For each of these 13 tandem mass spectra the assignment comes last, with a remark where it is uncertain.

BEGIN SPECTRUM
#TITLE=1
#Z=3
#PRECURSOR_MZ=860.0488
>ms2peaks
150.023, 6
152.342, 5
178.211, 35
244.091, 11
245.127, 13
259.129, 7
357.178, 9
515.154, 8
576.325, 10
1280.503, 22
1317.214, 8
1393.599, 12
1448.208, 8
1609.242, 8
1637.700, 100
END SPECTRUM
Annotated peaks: 244.091 (b2); 245.127 (internal-PF); 357.178 (internal-LQD); 576.325 (y4); 1280.503 (y10); 1393.599 (y11); 1637.700 (y13)
Likeliest peptide: NENNLQDIPFIDDEDDDSRWK (probable)
Theoretical neutral mass: 2577.1256 Da
Bond coverage: 5 of 20
Taxon: Trichoplusia ni
Observed mass: 2577.125 Da

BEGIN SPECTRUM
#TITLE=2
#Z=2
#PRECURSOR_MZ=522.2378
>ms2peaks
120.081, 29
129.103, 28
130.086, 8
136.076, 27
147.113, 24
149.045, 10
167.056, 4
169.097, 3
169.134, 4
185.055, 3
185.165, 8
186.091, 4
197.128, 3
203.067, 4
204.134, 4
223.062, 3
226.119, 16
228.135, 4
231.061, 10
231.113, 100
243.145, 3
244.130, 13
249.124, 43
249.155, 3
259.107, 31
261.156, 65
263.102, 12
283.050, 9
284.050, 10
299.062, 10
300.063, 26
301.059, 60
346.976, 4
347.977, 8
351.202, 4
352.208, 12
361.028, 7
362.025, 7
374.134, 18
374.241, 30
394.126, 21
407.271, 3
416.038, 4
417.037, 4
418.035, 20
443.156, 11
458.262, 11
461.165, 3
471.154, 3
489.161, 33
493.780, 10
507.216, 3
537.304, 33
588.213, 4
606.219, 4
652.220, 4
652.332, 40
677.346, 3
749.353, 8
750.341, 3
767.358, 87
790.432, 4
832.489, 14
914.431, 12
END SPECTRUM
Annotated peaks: 120.081 (Imm-F); 129.103 (y1-18); 130.086 (y1-17); 136.076 (Imm-Y); 147.113 (y1); 203.067 (internal-DD-28); 228.135 (internal-LN); 231.061 (internal-DD); 243.145 (y2-18); 244.130 (y2-17); 249.124 (a2); 259.107 (b2-18); 261.156 (y2); 263.102 (internal-FD); 374.134 (b3-18); 374.241 (y3); 394.126 (internal-DDY); 489.161 (b4-18); 537.304 (y4); 652.220 (b5-18); 652.332 (y5); 749.353 (y6-18); 767.358 (y6); 914.431 (y7)
Likeliest peptide: EFDDYLNK (secure)
Theoretical neutral mass: 1042.4607 Da
Bond coverage: 7 of 7
Observed mass: 1042.461 Da

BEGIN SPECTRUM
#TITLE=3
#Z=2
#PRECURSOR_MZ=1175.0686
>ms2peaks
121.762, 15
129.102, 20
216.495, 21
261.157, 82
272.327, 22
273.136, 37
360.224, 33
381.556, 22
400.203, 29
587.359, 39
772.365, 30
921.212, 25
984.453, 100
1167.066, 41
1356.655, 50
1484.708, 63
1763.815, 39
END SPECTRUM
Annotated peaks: 129.102 (y1-18); 261.157 (y2); 273.136 (a2); 360.224 (y3); 400.203 (b3); 587.359 (y5); 772.365 (b6); 984.453 (b8); 1356.655 (b12); 1484.708 (b13)
Likeliest peptide: NWVESRPDGIAMQYDNIVNK (probable)
Theoretical neutral mass: 2348.1219 Da
Bond coverage: 8 of 19
Taxon: Trichoplusia ni
Observed mass: 2348.123 Da

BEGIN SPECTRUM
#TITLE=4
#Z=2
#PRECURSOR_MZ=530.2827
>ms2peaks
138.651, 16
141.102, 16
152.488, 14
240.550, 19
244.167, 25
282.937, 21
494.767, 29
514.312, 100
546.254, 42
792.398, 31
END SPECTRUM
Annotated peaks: 514.312 (b4); 546.254 (y4)
Likeliest peptide: LWTLENQR (uncertain)
Observed mass: 1058.551 Da

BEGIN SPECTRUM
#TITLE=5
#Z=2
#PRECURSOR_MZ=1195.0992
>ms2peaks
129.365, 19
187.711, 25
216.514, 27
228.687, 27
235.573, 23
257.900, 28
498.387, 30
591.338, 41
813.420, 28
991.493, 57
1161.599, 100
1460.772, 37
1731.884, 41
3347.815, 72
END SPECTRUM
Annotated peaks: 591.338 (y5); 991.493 (y9); 1161.599 (y11)
Likeliest peptide: VLTC[Carbamidomethyl]GQGDVGQLGLGEDVIETTK (uncertain)
Observed mass: 2388.184 Da

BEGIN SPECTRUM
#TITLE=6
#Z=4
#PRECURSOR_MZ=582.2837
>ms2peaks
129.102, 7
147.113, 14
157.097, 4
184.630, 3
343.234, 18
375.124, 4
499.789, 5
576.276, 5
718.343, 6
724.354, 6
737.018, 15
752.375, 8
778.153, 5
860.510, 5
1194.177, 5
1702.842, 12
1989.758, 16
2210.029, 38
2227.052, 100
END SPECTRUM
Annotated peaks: 129.102 (a2); 147.113 (y1); 157.097 (b2); 343.234 (y3); 860.510 (y8); 1702.842 (y16); 2210.029 (y21-17); 2227.052 (y21)
Likeliest peptide: VGNDTHSLSSDSEHTTTITPVK (probable)
Theoretical neutral mass: 2325.1084 Da
Bond coverage: 6 of 21
Taxon: Trichoplusia ni
Observed mass: 2325.106 Da

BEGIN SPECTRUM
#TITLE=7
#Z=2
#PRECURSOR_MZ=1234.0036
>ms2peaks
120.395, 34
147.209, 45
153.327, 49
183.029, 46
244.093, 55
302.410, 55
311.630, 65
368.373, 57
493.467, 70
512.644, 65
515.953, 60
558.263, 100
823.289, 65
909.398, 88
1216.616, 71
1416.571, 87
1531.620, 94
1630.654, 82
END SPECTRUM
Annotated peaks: 244.093 (b2); 558.263 (y5); 909.398 (y8); 1416.571 (y12); 1531.620 (y13); 1630.654 (y14)
Likeliest peptide: NEGYMELVDNDYDTYSPGNDR (probable)
Theoretical neutral mass: 2465.9918 Da
Bond coverage: 6 of 20
Taxon: Trichoplusia ni
Observed mass: 2465.993 Da

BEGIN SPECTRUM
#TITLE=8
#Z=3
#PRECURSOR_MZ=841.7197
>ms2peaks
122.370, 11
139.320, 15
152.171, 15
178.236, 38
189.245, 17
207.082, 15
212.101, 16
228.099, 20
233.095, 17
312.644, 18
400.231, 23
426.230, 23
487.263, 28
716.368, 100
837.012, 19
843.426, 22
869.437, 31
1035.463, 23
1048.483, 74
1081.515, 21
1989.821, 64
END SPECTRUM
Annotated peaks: 233.095 (a2); 400.231 (y3); 487.263 (y4); 716.368 (y6); 1048.483 (y9)
Likeliest peptide: MEPPPPPNPTAMSQSNMTQSPQR (uncertain)
Observed mass: 2522.137 Da

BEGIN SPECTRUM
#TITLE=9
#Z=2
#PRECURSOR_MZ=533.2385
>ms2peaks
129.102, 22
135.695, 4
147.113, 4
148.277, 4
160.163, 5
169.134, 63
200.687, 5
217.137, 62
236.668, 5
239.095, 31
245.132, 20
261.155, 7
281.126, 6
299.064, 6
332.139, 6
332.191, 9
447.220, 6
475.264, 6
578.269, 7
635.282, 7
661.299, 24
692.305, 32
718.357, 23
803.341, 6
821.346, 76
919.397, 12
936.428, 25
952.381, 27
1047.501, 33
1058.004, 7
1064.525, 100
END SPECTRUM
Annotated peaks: 129.102 (y1-18); 147.113 (y1); 217.137 (a2); 245.132 (b2); 261.155 (y2); 332.191 (y3); 447.220 (y4); 635.282 (y6); 692.305 (y7); 803.341 (y8-18); 821.346 (y8); 952.381 (y9)
Likeliest peptide: LMEGGMDANK (secure)
Theoretical neutral mass: 1064.4631 Da
Bond coverage: 8 of 9
Taxon: Trichoplusia ni
Observed mass: 1064.462 Da

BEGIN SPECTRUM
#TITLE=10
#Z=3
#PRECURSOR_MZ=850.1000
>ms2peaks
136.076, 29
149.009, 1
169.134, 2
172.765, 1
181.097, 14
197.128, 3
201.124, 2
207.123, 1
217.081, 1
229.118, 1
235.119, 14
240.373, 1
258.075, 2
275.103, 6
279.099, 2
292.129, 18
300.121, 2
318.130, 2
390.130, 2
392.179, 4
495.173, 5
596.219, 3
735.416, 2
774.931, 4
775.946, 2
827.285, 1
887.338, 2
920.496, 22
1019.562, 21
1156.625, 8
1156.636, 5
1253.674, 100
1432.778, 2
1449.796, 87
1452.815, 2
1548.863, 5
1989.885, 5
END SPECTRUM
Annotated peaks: 136.076 (Imm-Y); 169.134 (internal-VP-28); 197.128 (internal-VP); 201.124 (internal-DI-28); 207.123 (internal-PH-28); 217.081 (internal-SE); 229.118 (internal-DI); 235.119 (internal-PH); 275.103 (b2-17); 279.099 (internal-YD); 292.129 (b2); 300.121 (internal-TSE-18); 318.130 (internal-TSE); 392.179 (internal-YDI); 495.173 (internal-SEYD); 735.416 (y6); 774.931 (y14(2+)); 887.338 (b7); 920.496 (y8); 1019.562 (y9); 1156.625 (y10); 1253.674 (y11); 1432.778 (y13-17); 1449.796 (y13); 1548.863 (y14)
Likeliest peptide: YQTSEYDIVPVPHVANFLNSVR (probable)
Theoretical neutral mass: 2547.2758 Da
Bond coverage: 9 of 21
Taxon: Trichoplusia ni
Observed mass: 2547.278 Da

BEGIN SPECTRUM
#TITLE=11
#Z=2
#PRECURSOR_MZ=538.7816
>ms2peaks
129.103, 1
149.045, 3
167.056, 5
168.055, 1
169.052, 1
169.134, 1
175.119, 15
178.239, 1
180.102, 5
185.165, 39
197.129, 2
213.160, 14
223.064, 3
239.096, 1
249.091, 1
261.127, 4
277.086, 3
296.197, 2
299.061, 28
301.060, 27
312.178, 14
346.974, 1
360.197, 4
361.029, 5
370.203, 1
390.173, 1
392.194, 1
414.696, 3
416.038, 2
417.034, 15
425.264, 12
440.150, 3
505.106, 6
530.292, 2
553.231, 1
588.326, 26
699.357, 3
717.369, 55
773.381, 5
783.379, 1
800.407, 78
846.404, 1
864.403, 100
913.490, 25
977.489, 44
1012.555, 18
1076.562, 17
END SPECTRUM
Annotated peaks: 175.119 (y1); 185.165 (a2); 213.160 (b2); 249.091 (internal-M[Oxidation]E-28); 261.127 (internal-LM[Oxidation]); 277.086 (internal-M[Oxidation]E); 296.197 (b3-64); 312.178 (y2); 360.197 (b3); 390.173 (internal-LM[Oxidation]E); 425.264 (y3); 440.150 (internal-M[Oxidation]EY); 553.231 (internal-LM[Oxidation]EY); 588.326 (y4); 699.357 (y5-18); 717.369 (y5); 800.407 (y6-64); 864.403 (y6); 913.490 (y7-64); 977.489 (y7); 1076.562 (precursor)
Likeliest peptide: VLM[Oxidation]EYIHR (secure)
Theoretical neutral mass: 1075.5485 Da
Bond coverage: 7 of 7
Observed mass: 1075.549 Da

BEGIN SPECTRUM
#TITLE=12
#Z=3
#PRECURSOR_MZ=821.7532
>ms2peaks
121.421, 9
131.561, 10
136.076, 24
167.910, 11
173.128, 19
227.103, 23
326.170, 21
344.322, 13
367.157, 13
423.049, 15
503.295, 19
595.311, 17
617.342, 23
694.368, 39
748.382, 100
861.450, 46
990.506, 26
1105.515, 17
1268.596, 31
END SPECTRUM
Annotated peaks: 136.076 (Imm-Y); 173.128 (a2); 227.103 (internal-PE); 326.170 (internal-PEV); 503.295 (y4); 595.311 (internal-PISAPE); 617.342 (y5); 748.382 (y6); 861.450 (y7); 990.506 (y8); 1105.515 (y9); 1268.596 (y10)
Likeliest peptide: TVPISAPEVLSTYDEIMNTNLR (probable)
Theoretical neutral mass: 2462.2363 Da
Bond coverage: 7 of 21
Taxon: Trichoplusia ni
Observed mass: 2462.238 Da

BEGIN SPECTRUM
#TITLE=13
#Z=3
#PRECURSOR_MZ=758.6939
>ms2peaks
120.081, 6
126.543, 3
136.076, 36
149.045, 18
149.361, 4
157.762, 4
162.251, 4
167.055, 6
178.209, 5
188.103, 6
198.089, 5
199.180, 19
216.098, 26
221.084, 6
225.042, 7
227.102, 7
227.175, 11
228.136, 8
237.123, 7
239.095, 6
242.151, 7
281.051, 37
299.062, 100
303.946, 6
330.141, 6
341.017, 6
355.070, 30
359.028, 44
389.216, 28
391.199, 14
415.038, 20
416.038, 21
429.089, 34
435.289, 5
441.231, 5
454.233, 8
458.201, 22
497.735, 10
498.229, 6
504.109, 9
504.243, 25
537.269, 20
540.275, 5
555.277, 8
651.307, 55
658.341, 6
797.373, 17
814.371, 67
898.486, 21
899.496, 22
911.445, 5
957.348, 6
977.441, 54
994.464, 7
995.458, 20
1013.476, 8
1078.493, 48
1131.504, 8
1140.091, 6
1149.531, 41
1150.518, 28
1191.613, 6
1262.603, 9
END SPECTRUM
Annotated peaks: 120.081 (Imm-F); 136.076 (Imm-Y); 188.103 (a2); 198.089 (b2-18); 216.098 (b2); 227.102 (internal-PE); 228.136 (internal-LN); 330.141 (b3); 389.216 (y4); 454.233 (internal-PELN); 458.201 (b4); 504.243 (y5); 555.277 (internal-PELNT); 651.307 (y6); 797.373 (b7); 814.371 (y7); 977.441 (y8); 994.464 (b9-18); 995.458 (b9-17); 1078.493 (y9); 1131.504 (y10-18); 1149.531 (y10); 1262.603 (y11)
Likeliest peptide: NTNQPELNTIATYYFDGQGK (secure)
Theoretical neutral mass: 2273.0600 Da
Bond coverage: 12 of 19
Taxon: Trichoplusia ni
Observed mass: 2273.060 Da

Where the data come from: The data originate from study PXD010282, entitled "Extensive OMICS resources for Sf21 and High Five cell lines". Species listed for the study: Spodoptera frugiperda and Trichoplusia ni. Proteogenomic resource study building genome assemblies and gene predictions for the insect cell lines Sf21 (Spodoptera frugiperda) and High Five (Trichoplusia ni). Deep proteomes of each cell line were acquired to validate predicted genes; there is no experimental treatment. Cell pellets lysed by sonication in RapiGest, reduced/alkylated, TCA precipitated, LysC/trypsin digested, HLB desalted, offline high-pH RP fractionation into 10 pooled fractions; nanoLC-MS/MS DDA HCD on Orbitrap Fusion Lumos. Digestion: trypsin. Fragment peaks have been charge-reduced to 1+ wherever their charge could be determined.